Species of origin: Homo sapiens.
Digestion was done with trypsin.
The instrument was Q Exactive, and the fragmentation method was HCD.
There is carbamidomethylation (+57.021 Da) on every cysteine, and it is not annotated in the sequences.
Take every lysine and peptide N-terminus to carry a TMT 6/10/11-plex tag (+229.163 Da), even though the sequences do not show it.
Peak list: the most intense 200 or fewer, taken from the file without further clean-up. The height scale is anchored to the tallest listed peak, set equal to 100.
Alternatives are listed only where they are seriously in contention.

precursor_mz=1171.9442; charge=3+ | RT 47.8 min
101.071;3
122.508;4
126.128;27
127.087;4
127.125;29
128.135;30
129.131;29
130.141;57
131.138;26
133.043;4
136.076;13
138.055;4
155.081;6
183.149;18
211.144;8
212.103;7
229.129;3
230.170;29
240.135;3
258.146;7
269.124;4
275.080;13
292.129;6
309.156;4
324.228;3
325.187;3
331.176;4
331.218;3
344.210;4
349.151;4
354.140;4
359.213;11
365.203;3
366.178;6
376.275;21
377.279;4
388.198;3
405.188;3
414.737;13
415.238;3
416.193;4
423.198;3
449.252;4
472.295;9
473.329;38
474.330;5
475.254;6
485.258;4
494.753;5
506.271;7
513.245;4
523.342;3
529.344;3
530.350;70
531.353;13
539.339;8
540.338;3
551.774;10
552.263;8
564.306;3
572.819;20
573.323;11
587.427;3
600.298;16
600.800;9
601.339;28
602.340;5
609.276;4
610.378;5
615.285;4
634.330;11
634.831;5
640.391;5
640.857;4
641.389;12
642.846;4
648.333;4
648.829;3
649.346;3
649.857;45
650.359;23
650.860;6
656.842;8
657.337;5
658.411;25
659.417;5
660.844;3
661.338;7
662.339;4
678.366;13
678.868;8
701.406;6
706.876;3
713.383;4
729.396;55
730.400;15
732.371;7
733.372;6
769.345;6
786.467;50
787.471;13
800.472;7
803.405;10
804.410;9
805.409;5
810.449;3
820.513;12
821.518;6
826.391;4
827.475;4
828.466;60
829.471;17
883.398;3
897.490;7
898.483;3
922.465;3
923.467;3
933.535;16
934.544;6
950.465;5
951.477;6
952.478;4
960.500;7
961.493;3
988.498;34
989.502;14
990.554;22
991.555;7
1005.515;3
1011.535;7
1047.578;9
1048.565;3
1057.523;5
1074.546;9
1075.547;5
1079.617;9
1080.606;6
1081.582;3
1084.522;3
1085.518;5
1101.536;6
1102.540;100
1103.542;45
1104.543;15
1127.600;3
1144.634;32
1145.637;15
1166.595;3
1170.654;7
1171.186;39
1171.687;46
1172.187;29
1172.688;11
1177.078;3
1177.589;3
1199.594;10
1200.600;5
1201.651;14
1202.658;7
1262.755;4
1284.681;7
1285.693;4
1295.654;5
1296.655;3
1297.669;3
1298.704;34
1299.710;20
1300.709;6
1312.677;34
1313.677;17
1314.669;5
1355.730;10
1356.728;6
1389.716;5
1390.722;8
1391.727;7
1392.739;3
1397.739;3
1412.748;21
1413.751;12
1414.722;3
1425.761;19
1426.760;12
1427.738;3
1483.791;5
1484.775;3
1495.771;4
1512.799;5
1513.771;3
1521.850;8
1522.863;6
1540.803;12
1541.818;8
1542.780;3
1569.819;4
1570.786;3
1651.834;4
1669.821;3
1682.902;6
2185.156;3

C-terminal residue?
K = lysine.

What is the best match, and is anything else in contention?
{"ELEQVCNPIISGLYQGAGGPGPGGFGAQGPK": "confident"}

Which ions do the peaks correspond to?
1102.540 b(7)
530.350 y(3)
828.466 b(5)
130.141 reporter ion
729.396 b(4)
786.467 y(6)
649.857 y(12)++
1103.542 b(7) isotope
473.329 y(2)
1298.704 y(12)
988.498 b(6)
1312.677 b(9)
1144.634 y(10)
128.135 reporter ion
127.125 reporter ion
129.131 reporter ion
230.170 intact tag
601.339 b(3)
126.128 reporter ion
131.138 reporter ion
658.411 y(4)
650.359 y(12)++ isotope
990.554 y(8)
1412.748 y(14)
376.275 y(1)
572.819 y(10)++
1299.710 y(12) isotope
1425.761 b(10)
183.149 int. PI-CO
1313.677 b(9) isotope
829.471 b(5) isotope
933.535 y(7)
1145.637 y(10) isotope
730.400 b(4) isotope
1104.543 b(7) 2nd isotope
1201.651 y(11)
989.502 b(6) isotope
136.076 imm. Y
678.366 y(13)++
787.471 y(6) isotope
531.353 y(3) isotope
275.080 int. CN
1540.803 y(16)
1413.751 y(14) isotope
1426.760 b(10) isotope
573.323 y(10)++ isotope
359.213 b(1)
1199.594 b(8)
1355.730 y(13)
1074.546 a(7)
472.295 b(2)
1047.578 y(9)
1541.818 a(12)
678.868 y(13)++ isotope
211.144 int. PI
1202.658 y(11) isotope
1284.681 a(9)
960.500 a(6)
800.472 a(5)
258.146 int. ISG
212.103 int. NP
991.555 y(8) isotope
292.129 int. YQ
1356.728 y(13) isotope
650.860 y(12)++ 2nd isotope
366.178 int. PGPGG
701.406 a(4)
155.081 int. GP
934.544 y(7) isotope
1300.709 y(12) 2nd isotope
1682.902 b(13)
602.340 b(3) isotope
1295.654 b(9)-NH3
1200.600 b(8) isotope
659.417 y(4) isotope
1085.518 b(7)-NH3
1512.799 b(11)
1314.669 b(9) 2nd isotope
474.330 y(2) isotope
1075.547 a(7) isotope
1483.791 y(15)
1569.819 b(12)
269.124 int. GGPG
127.087 int. GP-CO
349.151 int. YQG
133.043 imm. C(cam)
1285.693 a(9) isotope
309.156 int. GPGP
513.245 int. PGPGGF
377.279 y(1) isotope
1495.771 b(11)-NH3
1651.834 y(17)-NH3
416.193 int. PGGFG
706.876 y(14)++
331.218 a(1)
325.187 int. NPI
810.449 b(5)-H2O
1297.669 b(9)-NH3 2nd isotope
1084.522 b(7)-H2O
101.071 imm. Q
1296.655 b(9)-NH3 isotope
1127.600 y(10)-NH3
240.135 int. ISG-H2O
564.306 y(10)-NH3++
324.228 int. PII

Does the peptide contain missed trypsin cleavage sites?
Count: 0.

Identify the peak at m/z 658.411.
m/z 658.411 corresponds to y(4), i.e. the last 4 residues (QGPK), charge 1+.

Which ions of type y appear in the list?
y1, y2, y3, y4, y6, y7, y8, y9, y10, y11, y12, y13, y14, y15 and y16.